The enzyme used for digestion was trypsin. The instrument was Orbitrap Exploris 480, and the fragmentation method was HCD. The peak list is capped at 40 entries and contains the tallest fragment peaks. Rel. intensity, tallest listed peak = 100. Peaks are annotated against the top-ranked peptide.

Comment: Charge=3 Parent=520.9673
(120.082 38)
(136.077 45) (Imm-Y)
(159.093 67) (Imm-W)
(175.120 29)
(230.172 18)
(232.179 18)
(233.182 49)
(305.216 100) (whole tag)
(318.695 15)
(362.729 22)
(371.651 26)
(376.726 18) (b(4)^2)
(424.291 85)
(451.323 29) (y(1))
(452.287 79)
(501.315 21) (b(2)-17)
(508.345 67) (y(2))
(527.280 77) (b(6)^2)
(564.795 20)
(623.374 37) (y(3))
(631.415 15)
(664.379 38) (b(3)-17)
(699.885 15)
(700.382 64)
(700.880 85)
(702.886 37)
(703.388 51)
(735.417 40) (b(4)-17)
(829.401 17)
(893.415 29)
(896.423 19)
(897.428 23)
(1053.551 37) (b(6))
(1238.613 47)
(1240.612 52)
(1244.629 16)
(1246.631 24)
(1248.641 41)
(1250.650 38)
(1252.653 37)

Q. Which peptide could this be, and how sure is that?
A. (+304.21)-RGYAWDGK(+304.21) 95%

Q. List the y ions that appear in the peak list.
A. y1, y2 and y3.

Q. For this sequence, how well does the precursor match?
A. The error is +6.1 ppm relative to the theoretical m/z of 520.9641.